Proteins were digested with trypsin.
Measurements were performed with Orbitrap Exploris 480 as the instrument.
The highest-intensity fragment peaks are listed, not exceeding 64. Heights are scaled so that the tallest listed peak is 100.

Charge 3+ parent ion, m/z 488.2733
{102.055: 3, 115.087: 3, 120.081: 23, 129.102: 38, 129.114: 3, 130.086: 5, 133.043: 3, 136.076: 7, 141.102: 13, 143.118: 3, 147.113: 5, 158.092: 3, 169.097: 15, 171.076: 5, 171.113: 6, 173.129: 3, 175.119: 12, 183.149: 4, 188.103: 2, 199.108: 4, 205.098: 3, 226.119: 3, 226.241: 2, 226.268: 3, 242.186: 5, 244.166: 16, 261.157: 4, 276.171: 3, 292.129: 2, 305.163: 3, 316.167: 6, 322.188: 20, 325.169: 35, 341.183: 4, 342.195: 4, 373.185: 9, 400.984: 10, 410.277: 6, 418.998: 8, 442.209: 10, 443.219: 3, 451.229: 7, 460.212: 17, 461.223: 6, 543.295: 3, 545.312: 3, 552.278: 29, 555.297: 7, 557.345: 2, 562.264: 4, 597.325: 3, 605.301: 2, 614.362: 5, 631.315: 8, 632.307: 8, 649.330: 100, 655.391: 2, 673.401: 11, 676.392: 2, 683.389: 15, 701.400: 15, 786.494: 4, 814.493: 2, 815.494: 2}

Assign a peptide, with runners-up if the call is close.
KIPAFGSIPTEFR
Est. probability: 99%

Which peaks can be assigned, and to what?
y5 = 649.330 | y5^2+ = 325.169 | y4 = 552.278 | imm. F = 120.081 | y2 = 322.188 | b7 = 701.400 | b7-18 = 683.389 | internal PA = 169.097 | internal PA-28 = 141.102 | y1 = 175.119 | a7 = 673.401 | internal PAFG = 373.185 | y5-17 = 632.307 | y5-18 = 631.315 | y3 = 451.229 | b4 = 410.277 | y5-18^2+ = 316.167 | internal PT-28 = 171.113 | b6 = 614.362 | b2 = 242.186 | internal PT = 199.108 | b7-18^2+ = 342.195 | imm. E = 102.055 | y2-17 = 305.163 | y1-17 = 158.092 | imm. R = 129.114 | internal FG = 205.098 | y3^2+ = 226.119 | b5 = 557.345 | internal FGS = 292.129

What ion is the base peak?
Peak m/z 649.330 -> y5: the last 5 residues (PTEFR), charge 1+.

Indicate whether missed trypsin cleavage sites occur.
Uncut after K1; total 1.

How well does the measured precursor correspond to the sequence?
The calculated value is m/z 488.2733, and the resulting error is 0.0 ppm.

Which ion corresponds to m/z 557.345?
m/z 557.345: b5, the first 5 residues (KIPAF), charge 1+.